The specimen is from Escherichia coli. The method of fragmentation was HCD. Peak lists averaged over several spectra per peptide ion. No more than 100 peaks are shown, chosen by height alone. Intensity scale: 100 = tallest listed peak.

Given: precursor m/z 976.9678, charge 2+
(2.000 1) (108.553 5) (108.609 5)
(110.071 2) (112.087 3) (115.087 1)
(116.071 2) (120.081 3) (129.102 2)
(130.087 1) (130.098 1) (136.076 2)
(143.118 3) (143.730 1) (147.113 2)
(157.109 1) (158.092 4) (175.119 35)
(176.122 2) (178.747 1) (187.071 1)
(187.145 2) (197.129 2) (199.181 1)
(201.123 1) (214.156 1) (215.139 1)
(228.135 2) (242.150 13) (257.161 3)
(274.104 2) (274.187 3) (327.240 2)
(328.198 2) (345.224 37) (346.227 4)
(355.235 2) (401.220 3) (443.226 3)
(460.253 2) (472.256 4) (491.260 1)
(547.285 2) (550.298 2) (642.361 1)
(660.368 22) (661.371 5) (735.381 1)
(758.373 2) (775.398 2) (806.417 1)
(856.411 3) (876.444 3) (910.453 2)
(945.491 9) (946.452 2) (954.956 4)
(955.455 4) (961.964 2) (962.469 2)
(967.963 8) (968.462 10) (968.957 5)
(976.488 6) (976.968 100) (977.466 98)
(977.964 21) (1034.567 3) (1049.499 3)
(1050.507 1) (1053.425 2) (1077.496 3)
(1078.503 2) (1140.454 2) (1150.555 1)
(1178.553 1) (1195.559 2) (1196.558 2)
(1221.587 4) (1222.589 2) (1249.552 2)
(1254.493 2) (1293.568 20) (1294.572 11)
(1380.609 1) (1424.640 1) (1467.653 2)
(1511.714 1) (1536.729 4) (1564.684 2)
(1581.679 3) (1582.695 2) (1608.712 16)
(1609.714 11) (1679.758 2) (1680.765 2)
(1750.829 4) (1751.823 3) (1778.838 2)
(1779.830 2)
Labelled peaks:
ion	m/z
y1 +R	175.119
y2 +V	274.187
y3 +A	345.224
y4 +D	460.253
y5 +S	547.285
y6 +L	660.368
y7 +D	775.398
y8 +T	876.444
b3 +AGL	242.150
b4 +I	355.235
b13	1077.496
b14 +T	1178.553
b15 +D	1293.568
b18 +LSD	1608.712
b19 +A	1679.758
b20 +V	1778.838
y1-H2O	157.109
y1-NH3	158.092
y2-NH3	257.161
y3-NH3	328.198
y4-NH3	443.226
y6-H2O	642.361
y7-NH3	758.373
y15-NH3	1380.609
y17-NH3	1581.679
a3	214.156
a4	327.240
a13	1049.499
a14	1150.555
a20	1750.829
parent-H2O^2	967.963
parent^2	976.968
internal DA	187.071
internal LS	201.123
internal IN	228.135
internal SDA	274.104
imm. R-NH3	112.087
y1+i	176.122
y3+i	346.227
y6+i	661.371
parent-H2O^2+i	968.462
parent-H2O^2+2i	968.957
parent^2+i	977.466
parent^2+2i	977.964
a13+i	1050.507
b13+i	1078.503
b15+i	1294.572
y17-NH3+i	1582.695
b18+i	1609.714
b19+i	1680.765
a20+i	1751.823
b20+i	1779.830
Possible peptides:
- AGLINSGGAAGGETDLSDAVR with a sodium ion in place of a proton (+21.982 Da) (unlocalised) [99%]
Taxon: Escherichia coli